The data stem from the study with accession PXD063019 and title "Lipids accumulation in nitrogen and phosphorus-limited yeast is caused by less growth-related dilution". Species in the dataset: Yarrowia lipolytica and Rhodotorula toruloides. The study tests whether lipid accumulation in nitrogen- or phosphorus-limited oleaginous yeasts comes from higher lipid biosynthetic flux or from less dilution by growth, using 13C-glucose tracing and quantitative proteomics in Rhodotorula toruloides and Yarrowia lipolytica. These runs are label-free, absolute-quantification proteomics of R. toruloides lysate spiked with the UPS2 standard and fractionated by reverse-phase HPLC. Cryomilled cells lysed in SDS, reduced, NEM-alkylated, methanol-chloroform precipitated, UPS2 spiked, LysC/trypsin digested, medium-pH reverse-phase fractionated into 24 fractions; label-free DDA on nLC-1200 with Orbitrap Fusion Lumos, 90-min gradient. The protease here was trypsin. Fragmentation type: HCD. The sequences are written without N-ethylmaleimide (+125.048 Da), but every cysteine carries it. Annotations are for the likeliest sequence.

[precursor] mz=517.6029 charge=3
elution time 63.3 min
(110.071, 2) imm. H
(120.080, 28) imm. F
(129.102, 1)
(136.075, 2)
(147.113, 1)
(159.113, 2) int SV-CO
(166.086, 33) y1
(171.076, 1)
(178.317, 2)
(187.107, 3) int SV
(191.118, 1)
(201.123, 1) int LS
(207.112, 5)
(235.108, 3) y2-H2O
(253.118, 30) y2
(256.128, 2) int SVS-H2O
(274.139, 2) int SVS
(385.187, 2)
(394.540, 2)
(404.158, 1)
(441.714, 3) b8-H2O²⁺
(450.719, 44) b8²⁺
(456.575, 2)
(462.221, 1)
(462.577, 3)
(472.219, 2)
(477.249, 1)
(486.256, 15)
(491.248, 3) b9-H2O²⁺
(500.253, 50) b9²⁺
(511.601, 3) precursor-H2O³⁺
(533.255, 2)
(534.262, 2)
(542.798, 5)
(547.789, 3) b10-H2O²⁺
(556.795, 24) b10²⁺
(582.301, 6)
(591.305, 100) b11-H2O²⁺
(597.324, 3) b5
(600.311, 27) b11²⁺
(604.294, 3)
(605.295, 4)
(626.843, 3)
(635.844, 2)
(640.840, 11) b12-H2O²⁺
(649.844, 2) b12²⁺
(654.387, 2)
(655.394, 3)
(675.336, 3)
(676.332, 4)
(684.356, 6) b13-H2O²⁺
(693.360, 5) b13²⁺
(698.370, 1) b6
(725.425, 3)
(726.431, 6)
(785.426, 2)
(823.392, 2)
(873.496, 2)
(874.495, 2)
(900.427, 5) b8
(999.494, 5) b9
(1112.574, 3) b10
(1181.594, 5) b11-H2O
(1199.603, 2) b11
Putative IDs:
#1 RFVGHTSDVLSVSF (confidence 99%)
Modified residues: none | Error: -1.3 ppm | Cleavages seen: 8 of 13 | Cleavage: one end was not made by the enzyme